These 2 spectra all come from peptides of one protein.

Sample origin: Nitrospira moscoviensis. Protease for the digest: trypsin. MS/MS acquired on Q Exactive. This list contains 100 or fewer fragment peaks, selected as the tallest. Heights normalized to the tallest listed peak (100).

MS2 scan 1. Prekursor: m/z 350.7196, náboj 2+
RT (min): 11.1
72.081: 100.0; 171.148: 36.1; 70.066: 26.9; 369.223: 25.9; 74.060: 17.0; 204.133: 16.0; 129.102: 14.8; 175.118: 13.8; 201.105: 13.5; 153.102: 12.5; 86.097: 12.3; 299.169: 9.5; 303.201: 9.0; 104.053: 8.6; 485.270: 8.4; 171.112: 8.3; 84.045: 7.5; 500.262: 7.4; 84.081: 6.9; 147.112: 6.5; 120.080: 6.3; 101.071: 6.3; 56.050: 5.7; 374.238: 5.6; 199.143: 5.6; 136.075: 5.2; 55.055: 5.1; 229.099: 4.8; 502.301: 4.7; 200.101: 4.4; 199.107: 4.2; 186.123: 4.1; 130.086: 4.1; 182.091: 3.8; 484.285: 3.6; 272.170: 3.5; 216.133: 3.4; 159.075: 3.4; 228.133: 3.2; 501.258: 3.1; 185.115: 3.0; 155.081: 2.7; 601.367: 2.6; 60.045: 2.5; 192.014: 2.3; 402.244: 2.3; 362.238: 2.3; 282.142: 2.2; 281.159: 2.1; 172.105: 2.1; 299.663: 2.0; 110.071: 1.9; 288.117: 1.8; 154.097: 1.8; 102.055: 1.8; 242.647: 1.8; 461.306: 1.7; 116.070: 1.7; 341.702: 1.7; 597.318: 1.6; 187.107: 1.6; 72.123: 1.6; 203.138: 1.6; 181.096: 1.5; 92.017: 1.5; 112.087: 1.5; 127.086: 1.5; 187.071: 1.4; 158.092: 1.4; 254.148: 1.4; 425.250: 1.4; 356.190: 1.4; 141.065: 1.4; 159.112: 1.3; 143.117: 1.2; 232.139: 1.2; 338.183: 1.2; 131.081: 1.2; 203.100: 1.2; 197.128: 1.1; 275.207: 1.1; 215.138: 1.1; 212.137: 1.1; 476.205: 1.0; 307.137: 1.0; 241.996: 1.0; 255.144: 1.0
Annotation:
y1 +K 147.11
y2 +G 204.13
y3 +V 303.20
y4 +A 374.24
y5 +Q 502.30
y6 +V 601.37
b2 +VV 199.14
y1-H2O 129.10
y1-NH3 130.09
y2-H2O 186.12
y2-NH3 187.11
y5-NH3 485.27
a2 171.15
internal AVG 228.13
internal VQA 299.17
internal QAVG 356.19
Imm-V 72.08
Imm-Q-NH3 84.05
Imm-K-NH3 84.08
Imm-Q 101.07
Putative peptide: VVQAVGK 99%

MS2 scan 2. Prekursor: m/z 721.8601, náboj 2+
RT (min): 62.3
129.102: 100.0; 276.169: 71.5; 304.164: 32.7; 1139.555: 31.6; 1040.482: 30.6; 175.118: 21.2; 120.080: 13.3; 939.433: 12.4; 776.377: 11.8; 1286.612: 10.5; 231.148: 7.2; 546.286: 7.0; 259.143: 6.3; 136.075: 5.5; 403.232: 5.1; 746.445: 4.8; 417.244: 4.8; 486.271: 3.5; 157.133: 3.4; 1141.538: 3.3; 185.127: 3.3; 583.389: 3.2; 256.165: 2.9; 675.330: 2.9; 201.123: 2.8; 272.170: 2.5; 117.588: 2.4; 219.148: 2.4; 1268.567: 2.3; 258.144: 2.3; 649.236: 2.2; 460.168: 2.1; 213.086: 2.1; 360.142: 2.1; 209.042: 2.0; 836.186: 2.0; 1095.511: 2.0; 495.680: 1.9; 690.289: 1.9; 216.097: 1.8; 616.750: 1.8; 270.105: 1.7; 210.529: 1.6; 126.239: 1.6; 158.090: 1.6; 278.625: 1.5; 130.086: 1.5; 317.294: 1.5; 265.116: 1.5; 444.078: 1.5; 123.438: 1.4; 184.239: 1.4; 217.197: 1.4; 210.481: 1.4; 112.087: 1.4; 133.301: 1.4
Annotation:
y1 +R 175.12
y3 +LE 417.24
y4 +E 546.29
y5 +E 675.33
y6 +T 776.38
y7 +Y 939.43
y8 +T 1040.48
y10 +FV 1286.61
b2 +[+57.0215]-VF 304.16
b3 +V 403.23
b9 1139.56
y1-NH3 158.09
b4-H2O 486.27
a1 129.10
a2 276.17
internal VT 201.12
internal TY 265.12
Imm-R-NH3 112.09
Imm-F 120.08
Imm-Y 136.08
Putative peptide: [+57.0215]-VFVTYTEELER 85%

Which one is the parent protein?
Co-chaperonin GroES (groS, A0A0K2GAU8).

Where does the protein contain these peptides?
VFVTYTEELER (22-32), VVQAVGK (51-57).

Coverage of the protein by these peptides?
A total of 18 of 99 residues (18%).